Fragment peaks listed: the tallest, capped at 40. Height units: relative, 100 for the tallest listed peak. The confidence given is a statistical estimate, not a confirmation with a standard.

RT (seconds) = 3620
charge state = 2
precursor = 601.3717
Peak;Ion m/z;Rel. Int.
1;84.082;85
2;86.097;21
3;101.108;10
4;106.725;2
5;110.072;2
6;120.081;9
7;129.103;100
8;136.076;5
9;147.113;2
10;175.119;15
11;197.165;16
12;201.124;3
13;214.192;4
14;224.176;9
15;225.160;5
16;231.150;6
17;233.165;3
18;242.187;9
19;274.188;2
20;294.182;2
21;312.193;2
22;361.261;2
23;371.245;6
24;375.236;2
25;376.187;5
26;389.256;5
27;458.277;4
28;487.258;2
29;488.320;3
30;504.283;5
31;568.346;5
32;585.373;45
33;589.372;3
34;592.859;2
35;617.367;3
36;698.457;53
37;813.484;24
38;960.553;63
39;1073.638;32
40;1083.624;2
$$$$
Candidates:
1. KLFDLPLTVR - 0.99
Formula: C57H96N14O14 | Calculated monoisotopic mass: 1200.7230 Da | Intensity explained: 75% | Bonds covered: 9 of 9 | Observed mass: 1200.729 Da
Matched peaks: imm K-NH3 84.082, imm L/I 86.097, a1 101.108, imm F 120.081, y1 175.119, internal-TV 201.124, a2 214.192, b2-H2O 224.176, b2-NH3 225.160, b2 242.187, y2 274.188, internal-PLT-H2O 294.182, internal-PLT 312.193, a3 361.261, b3-H2O 371.245, y3 375.236, internal-LFD 376.187, b3 389.256, b4-NH3 487.258, y4 488.320, b4 504.283, y5-NH3 568.346, y5 585.373, a5 589.372, parent-NH3++ 592.859, b5 617.367, y6 698.457, y7 813.484, y8 960.553, y9 1073.638

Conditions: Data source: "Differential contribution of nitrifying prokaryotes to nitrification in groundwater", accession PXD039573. Sample conditions: material: groundwater filter biomass (0.2 µm); setting: karstic carbonate rock aquifer groundwater; extract: phenol-chloroform protein extract, in-gel tryptic digest. Protein cleavage by trypsin. The instrument was Q Exactive HF, and the fragmentation method was HCD.